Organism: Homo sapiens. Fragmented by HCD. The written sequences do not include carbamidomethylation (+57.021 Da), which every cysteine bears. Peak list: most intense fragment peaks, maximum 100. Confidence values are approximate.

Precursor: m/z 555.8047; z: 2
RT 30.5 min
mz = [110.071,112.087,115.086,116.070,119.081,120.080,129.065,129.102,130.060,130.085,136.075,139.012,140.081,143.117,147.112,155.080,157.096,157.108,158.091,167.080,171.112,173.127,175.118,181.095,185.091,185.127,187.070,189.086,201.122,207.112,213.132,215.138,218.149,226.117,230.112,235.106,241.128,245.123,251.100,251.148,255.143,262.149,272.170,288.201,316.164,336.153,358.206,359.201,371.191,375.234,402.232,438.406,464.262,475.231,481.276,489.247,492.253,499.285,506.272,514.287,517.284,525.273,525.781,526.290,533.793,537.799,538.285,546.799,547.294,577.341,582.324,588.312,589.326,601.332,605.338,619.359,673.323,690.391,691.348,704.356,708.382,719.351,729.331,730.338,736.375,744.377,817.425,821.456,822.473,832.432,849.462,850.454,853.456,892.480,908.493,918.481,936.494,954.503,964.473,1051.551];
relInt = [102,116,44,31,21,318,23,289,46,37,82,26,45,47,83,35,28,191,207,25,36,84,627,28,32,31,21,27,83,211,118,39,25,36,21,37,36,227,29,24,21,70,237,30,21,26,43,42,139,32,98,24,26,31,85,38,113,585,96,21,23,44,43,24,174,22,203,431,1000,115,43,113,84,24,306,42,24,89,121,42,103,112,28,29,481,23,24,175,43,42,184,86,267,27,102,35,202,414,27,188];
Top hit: RTYAIMISR
Assignment confidence: very high
Modifications: none | Formula: C48H83N15O13S | Calculated monoisotopic mass: 1109.6015 Da | Mass error: -6.0 ppm | Share of listed intensity explained: 59% | Bond coverage: 8 of 8 | Protein match: Secernin-1 (SCRN1, Q12765) | Position in protein: 64-72 | Measured neutral mass: 1109.595 Da | Order not shown by the fragments: none
Labelled peaks: 112.087 [imm R-NH3] | 136.075 [imm Y] | 157.108 [y1-H2O+] | 158.091 [y1-NH3+] | 173.127 [int. IS-CO] | 175.118 [y1+] | 185.127 [int. AI] | 201.122 [int. IS] | 207.112 [int. YA-CO] | 235.106 [int. YA] | 241.128 [b2-NH3+] | 245.123 [y2-NH3+] | 262.149 [y2+] | 336.153 [int. TYA] | 358.206 [y3-NH3+] | 375.234 [y3+] | 464.262 [a4+] | 475.231 [b4-NH3+] | 489.247 [y4-NH3+] | 492.253 [b4+] | 506.272 [y4+] | 546.799 [precursor-H2O++] | 547.294 [precursor-NH3++] | 577.341 [a5+] | 588.312 [b5-NH3+] | 605.338 [b5+] | 619.359 [y5+] | 690.391 [y6+] | 708.382 [a6+] | 719.351 [b6-NH3+] | 736.375 [b6+] | 832.432 [b7-NH3+] | 849.462 [b7+] | 853.456 [y7+] | 908.493 [a8+] | 918.481 [b8-H2O+] | 936.494 [b8+] | 954.503 [y8+]